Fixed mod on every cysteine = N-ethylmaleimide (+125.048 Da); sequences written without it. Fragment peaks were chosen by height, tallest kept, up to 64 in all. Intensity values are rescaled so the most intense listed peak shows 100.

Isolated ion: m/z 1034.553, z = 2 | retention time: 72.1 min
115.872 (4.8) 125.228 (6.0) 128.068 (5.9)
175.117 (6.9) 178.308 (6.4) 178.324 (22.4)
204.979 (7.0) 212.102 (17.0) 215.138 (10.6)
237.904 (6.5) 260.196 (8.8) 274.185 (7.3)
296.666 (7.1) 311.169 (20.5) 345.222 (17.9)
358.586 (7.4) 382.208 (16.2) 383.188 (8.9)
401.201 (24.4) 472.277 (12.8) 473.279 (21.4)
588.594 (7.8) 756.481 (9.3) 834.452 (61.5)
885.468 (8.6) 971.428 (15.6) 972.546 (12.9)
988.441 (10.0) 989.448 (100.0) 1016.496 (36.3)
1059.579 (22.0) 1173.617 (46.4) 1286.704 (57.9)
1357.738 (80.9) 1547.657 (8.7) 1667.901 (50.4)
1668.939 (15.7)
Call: GEITPNVALNSTDAQVLAVR
Chance of being right: 99%
Not ruled out: nothing close
Calculated monoisotopic mass: 2067.0960 Da | Matched intensity: 60% | Bond coverage: 10 of 19 | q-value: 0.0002 | Observed mass: 2067.091 Da
Fragment assignments: 175.117: y1, 212.102: PN internal, 215.138: IT internal, 274.185: y2, 311.169: PNV internal, 345.222: y3, 382.208: PNVA internal, 383.188: b4-H2O, 401.201: b4, 756.481: y7, 834.452: y16^2, 972.546: y9, 1059.579: y10, 1173.617: y11, 1286.704: y12, 1357.738: y13, 1667.901: y16

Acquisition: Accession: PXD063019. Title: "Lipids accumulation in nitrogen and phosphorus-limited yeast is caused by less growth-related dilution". Species in the dataset: Yarrowia lipolytica and Rhodotorula toruloides. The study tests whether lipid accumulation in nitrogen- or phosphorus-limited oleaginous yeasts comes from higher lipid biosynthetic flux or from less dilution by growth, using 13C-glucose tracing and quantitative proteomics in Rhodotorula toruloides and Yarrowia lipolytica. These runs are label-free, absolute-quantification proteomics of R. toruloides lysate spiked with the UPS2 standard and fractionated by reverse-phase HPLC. The proteins underwent trypsin digestion. Fragmentation technique: HCD.